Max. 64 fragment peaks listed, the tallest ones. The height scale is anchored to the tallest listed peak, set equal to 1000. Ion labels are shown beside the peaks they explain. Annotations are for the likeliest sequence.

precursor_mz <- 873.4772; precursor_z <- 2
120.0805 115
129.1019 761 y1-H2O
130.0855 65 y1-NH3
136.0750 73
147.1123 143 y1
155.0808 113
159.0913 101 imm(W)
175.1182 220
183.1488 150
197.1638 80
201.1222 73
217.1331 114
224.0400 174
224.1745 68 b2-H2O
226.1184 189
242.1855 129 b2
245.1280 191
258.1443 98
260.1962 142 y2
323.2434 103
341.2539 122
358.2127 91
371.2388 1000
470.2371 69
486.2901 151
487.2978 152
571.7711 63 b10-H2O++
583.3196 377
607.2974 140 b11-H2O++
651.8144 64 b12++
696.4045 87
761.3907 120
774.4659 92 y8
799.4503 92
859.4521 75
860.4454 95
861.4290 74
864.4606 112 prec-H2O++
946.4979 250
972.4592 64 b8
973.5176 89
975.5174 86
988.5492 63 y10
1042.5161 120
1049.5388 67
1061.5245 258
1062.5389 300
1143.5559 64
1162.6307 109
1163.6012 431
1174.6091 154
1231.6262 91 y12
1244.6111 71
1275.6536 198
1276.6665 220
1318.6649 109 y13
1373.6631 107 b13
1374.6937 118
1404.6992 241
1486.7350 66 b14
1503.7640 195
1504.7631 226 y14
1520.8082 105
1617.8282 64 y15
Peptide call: KLWSDQDVTSAAALLK - confident, 98%
Mods: none | Calculated mass: 1744.9359 Da | Precursor mass error: +2.2 ppm | Bond coverage: 10 of 15 | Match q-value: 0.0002 | Neutral mass: 1744.940 Da
Likely co-fragmented peptide: KLVETLDSYIPDPVR, charge 2, m/z 872.98; its peaks: 175.1182 -> y1 | 341.2539 -> b3 | 371.2388 -> y3 | 799.4503 -> b7 | 946.4979 -> y8 | 1049.5388 -> b9 | 1061.5245 -> y9 | 1162.6307 -> b10 | 1275.6536 -> y11 | 1503.7640 -> y13

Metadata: Proteins were cut into peptides with trypsin. Instrument = Q Exactive HF.